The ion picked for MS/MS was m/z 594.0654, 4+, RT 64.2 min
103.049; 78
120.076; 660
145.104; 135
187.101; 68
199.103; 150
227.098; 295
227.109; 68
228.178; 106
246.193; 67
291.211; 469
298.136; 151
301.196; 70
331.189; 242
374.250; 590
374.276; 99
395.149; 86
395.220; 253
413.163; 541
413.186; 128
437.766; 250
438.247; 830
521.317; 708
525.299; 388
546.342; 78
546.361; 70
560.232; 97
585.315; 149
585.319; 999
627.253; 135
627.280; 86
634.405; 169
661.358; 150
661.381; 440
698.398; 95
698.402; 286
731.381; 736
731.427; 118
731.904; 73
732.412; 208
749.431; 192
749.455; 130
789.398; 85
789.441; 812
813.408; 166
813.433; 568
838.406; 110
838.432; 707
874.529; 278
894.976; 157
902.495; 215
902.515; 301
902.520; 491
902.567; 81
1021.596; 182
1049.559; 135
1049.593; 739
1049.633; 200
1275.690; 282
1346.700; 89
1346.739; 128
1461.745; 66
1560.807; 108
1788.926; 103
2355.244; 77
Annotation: y3 (585.319), y2 (438.247), b5 (789.441), b7 (1049.593), b11²⁺ (731.381), y3-CH4SO (521.317), b13²⁺ (838.432), y2-CH4SO (374.250), y5 (813.433), b6 (902.520), y1 (291.211), b3 (661.381), b7²⁺ (525.299), y4 (698.402), b9 (1275.690), a6 (874.529), b5²⁺ (395.220), b3²⁺ (331.189), b4 (732.412), y5-CH4SO (749.431), a7 (1021.596), y4-CH4SO (634.405), b14²⁺ (894.976), b12 (1560.807), b14 (1788.926), b10 (1346.700), b2 (546.342), b11 (1461.745)
Candidates:
- (itraq4)-EK(itraq4)DAGIFPEADVDLFM(ox)K(itraq4), probability 0.99
Modified residues: an iTRAQ 4-plex tag on the N-terminus, an iTRAQ 4-plex tag on K2, oxidation on M16 and an iTRAQ 4-plex tag on K17 | Elemental formula: C99[13C]9H169N22[15N]3O32S | Monoisotopic mass: 2372.2299 Da | Error: +1.1 ppm | Backbone bonds with an ion: 14 of 16 | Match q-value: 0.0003 | Precursor neutral mass: 2372.232 Da | Stretches of unproven order: E1-K2, P8-E9

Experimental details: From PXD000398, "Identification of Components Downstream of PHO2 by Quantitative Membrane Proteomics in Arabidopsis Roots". Taxonomy: Arabidopsis thaliana. Conditions of this sample: material: root; fraction: SCX fraction 48. The protein sample was treated with trypsin for digestion. Spectra from TripleTOF 5600.